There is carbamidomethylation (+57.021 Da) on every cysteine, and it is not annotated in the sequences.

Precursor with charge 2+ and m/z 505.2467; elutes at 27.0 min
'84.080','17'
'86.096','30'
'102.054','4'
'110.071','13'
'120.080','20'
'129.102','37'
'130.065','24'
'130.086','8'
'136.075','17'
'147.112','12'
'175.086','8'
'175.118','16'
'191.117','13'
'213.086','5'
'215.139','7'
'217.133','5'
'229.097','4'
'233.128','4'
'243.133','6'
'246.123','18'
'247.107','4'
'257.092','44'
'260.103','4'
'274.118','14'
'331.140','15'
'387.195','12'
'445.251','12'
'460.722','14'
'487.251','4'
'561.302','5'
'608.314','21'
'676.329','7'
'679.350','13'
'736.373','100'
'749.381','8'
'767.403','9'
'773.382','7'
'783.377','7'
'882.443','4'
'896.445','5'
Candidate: AW(ox)GAYGNVR (prob. 75%)
Neutral mass: 1008.479 Da
Annotated peaks: {"Imm-Y": 136.075, "y1": 175.118, "a2": 246.123, "b2": 274.118, "b3": 331.140, "y4": 445.251, "y5": 608.314, "y6": 679.350, "y7": 736.373}

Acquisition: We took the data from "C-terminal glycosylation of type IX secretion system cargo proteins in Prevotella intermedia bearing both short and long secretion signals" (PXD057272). The sample was obtained from Prevotella intermedia ATCC 25611 = DSM 20706. The study characterises C-terminal glycosylation and signal cleavage of type IX secretion system cargo proteins in Prevotella intermedia, which carry short or long C-terminal signal domains. Membrane and outer membrane vesicle fractions were partially deglycosylated, separated by SDS-PAGE into gel segments and analysed by LC-MS/MS; culture fluid proteins below 10 kDa were analysed to locate cleavage sites. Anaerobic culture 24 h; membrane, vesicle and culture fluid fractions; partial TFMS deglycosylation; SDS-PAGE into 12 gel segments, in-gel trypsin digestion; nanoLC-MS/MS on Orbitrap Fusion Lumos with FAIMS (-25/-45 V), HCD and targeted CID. Protein digestion was performed with trypsin. Spectra from Orbitrap Fusion Lumos.